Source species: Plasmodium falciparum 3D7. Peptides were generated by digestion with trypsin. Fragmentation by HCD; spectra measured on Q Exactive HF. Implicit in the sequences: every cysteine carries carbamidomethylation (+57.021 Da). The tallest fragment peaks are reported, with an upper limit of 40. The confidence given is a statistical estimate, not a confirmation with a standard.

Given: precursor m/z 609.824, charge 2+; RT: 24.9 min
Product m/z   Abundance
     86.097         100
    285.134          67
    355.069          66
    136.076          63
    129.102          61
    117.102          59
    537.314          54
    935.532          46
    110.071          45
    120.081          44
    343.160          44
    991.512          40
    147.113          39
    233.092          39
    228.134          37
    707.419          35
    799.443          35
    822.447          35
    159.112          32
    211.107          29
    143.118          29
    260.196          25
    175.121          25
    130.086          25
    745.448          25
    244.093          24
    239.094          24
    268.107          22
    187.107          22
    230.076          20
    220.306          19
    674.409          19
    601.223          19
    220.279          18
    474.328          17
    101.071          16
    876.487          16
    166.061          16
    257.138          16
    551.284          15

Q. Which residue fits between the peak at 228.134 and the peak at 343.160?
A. Gap of 115.026 observed, consistent with residue mass 115.027 for aspartate (D).

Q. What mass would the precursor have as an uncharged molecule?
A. 1217.633 Da, from (m/z − 1.00728) × 2.

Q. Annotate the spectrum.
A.
147.113  y1
260.196  y2
474.328  y4
674.409  y6
745.448  y7
876.487  y8
991.512  y9
228.134  b2
343.160  b3
129.102  y1-H2O
130.086  y1-NH3
551.284  y10-H2O 2+
211.107  b2-NH3
86.097  immonium L/I
101.071  immonium Q

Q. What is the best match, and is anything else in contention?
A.
* VQDMAAETILK (secure)

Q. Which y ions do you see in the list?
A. y1, y2, y4, y6, y7, y8 and y9.

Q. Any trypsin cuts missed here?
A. Zero.

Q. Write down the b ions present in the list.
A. b2 and b3.

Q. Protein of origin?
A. Exportin-1, putative (PF3D7_0302900, O77312), residues 687 to 697.